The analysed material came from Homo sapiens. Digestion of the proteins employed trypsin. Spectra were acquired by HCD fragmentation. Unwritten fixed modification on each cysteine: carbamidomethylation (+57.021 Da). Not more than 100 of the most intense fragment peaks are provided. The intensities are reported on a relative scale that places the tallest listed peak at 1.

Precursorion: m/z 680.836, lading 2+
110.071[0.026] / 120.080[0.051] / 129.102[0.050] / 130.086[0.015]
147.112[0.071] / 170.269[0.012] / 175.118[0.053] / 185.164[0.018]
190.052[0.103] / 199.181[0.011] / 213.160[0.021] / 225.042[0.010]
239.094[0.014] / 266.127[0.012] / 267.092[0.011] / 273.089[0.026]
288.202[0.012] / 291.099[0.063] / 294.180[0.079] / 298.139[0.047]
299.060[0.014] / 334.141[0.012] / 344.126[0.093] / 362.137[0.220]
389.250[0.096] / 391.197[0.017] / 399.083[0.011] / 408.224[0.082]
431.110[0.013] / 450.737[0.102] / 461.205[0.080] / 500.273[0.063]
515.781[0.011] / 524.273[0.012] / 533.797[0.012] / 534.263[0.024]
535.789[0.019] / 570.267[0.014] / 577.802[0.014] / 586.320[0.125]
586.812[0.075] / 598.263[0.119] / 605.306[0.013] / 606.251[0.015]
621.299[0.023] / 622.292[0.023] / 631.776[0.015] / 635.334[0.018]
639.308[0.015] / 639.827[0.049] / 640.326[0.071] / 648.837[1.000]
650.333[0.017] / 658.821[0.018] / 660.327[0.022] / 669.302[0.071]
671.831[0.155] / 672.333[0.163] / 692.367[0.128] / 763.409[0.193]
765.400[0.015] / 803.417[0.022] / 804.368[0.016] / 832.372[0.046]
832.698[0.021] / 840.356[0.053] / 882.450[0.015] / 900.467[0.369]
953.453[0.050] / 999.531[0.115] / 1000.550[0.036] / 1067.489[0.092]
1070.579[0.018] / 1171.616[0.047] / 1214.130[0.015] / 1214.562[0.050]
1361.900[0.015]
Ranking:
* (ac)-M(ox)TAVHAGNINFK (near certain)
Calculated mass: 1359.6605 Da; Matched intensity: 82%; Bond coverage: 10 of 11; Species: Homo sapiens; Residues whose order the peaks leave open: G7-N8
Marked peaks: y1 = 147.112; y2 = 294.180; y3 = 408.224; y6 = 692.367; y7 = 763.409; y8 = 900.467; y8^2+ = 450.737; y9 = 999.531; y9^2+ = 500.273; y10 = 1070.579; y10^2+ = 535.789; y11 = 1171.616; y11^2+ = 586.320; b1 = 190.052; b2 = 291.099; b3 = 362.137; b4 = 461.205; b5 = 598.263; b6 = 669.302; b8 = 840.356; b9 = 953.453; b10 = 1067.489; b11 = 1214.562; y1-H2O = 129.102; y1-NH3 = 130.086; y3-NH3 = 391.197; y11-NH3^2+ = 577.802; b2-H2O = 273.089; b3-CH4SO = 298.139; b3-H2O = 344.126; b5-CH4SO = 534.263; b6-CH4SO = 605.306; a3 = 334.141; a5 = 570.267; parent-CH4SO^2+ = 648.837; parent-H2O^2+ = 671.831; parent-NH3^2+ = 672.333; int HAG = 266.127; H immonium = 110.071; F immonium = 120.080